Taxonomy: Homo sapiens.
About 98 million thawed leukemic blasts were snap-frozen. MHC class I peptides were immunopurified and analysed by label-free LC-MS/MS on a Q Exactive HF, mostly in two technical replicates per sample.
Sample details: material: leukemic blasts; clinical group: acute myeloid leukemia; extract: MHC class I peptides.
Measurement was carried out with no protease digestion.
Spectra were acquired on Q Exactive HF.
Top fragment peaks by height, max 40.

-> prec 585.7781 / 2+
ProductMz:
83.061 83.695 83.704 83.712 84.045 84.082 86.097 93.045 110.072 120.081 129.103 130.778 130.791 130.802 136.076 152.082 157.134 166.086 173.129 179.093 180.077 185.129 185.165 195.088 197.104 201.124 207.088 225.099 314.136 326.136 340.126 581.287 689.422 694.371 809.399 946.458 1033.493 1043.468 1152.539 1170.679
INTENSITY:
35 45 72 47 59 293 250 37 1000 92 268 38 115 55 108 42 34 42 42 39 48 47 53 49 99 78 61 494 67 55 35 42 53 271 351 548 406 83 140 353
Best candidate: HSHDLQRMF
Assignment confidence: very strong, 99%
Modifications: none | Precursor error: +1.4 ppm | Cleavages seen: 6 of 8 | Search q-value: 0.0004 | Protein: Nuclear autoantigen Sp-100 (SP100, P23497) | Position in protein: 30-38 | Observed mass: 1169.542 Da
Interpreted peaks: immonium H (110.072), y7 (946.458), b2 (225.099), y8 (1033.493), y6 (809.399), y5 (694.371), immonium L/I (86.097), a2 (197.104), immonium F (120.081), b2-H2O (207.088), immonium Q-NH3 (84.045), y1 (166.086), y4 (581.287), int. SHD (340.126)